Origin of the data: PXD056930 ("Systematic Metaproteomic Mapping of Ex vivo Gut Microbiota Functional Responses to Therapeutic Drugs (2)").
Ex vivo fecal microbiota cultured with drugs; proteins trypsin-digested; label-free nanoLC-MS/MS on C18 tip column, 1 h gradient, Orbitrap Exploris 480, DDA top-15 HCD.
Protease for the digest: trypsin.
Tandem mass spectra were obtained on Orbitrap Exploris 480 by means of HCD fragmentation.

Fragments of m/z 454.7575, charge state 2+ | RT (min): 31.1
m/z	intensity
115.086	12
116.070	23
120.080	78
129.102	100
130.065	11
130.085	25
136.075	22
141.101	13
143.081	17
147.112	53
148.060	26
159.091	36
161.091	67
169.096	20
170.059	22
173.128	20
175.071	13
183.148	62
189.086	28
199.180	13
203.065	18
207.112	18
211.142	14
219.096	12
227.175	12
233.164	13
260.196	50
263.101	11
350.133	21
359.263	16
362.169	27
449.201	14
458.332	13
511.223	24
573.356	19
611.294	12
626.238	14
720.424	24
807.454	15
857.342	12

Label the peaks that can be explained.
  147.112 y1
  260.196 y2
  359.263 y3
  458.332 y4
  573.356 y5
  720.424 y6
  807.454 y7
  189.086 b2
  129.102 y1-H2O
  130.085 y1-NH3
  161.091 a2
  350.133 int(SFD)
  362.169 int(FDV)
  449.201 int(SFDV)
  120.080 imm. F

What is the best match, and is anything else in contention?
TSFDVVLK [near certain]

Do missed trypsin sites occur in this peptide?
No, none.

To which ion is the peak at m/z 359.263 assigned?
m/z 359.263 is labelled y3, which refers to the last 3 residues (VLK), charge 1+.